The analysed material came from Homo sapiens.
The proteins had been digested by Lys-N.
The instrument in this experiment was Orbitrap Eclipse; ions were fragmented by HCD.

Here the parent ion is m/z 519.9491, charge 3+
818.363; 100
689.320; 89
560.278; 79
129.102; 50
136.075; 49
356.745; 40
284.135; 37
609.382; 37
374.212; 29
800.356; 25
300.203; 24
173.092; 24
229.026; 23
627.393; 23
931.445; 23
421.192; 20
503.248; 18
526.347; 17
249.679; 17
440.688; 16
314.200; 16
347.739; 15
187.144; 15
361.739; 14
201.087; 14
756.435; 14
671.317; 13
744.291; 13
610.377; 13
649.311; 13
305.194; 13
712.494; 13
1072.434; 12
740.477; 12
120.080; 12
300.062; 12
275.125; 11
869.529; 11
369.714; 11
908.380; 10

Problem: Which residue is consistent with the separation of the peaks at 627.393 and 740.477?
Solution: The separation is 113.084, consistent with leucine or isoleucine (L/I) at residue mass 113.084.

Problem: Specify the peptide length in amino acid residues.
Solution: Residues: 13.

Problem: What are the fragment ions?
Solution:
m/z 374.212: y3 +QRA
m/z 560.278: y5 +GE
m/z 689.320: y6 +E
m/z 818.363: y7 +E
m/z 931.445: y8 +I
m/z 526.347: b4
m/z 627.393: b5 +T
m/z 314.200: b5^2
m/z 740.477: b6 +I
m/z 800.356: y7-H2O
m/z 609.382: b5-H2O
m/z 305.194: b5-H2O^2
m/z 361.739: b6-H2O^2

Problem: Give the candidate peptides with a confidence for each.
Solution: {"KRQITIEEGEQRA": "99%"}

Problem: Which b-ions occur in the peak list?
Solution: b4, b5 and b6.

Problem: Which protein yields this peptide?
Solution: Ras-related protein Rab-6B (RAB6B, Q9NRW1), residues 133 to 145.

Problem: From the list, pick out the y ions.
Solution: y3, y5, y6, y7 and y8.